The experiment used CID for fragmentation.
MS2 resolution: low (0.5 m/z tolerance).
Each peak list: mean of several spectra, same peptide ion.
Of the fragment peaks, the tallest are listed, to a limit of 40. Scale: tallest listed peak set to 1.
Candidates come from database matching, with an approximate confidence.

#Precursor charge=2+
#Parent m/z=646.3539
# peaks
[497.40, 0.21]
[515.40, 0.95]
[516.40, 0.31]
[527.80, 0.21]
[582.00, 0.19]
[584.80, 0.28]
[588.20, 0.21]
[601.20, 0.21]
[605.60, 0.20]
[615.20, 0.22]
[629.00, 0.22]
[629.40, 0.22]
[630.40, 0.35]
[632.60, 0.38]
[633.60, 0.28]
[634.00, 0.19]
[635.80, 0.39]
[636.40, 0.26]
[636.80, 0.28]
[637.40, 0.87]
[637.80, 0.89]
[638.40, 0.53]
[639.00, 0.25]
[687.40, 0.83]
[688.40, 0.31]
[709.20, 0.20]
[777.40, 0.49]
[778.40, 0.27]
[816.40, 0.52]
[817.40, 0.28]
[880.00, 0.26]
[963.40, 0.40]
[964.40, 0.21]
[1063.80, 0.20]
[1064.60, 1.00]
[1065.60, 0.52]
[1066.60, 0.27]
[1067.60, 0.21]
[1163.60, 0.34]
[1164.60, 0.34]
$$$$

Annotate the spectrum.
* 515.40 = y4+
* 630.40 = y5+
* 687.40 = y6+
* 816.40 = y7+
* 963.40 = y8+
* 1064.60 = y9+
* 1163.60 = y10+
* 777.40 = b7+
* 497.40 = y4-H2O+
* 637.40 = precursor-H2O++
* 516.40 = y4+ 13C
* 688.40 = y6+ 13C
* 778.40 = b7+ 13C
* 817.40 = y7+ 13C
* 964.40 = y8+ 13C
* 1065.60 = y9+ 13C

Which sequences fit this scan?
KVTFEGDQVLR - 99%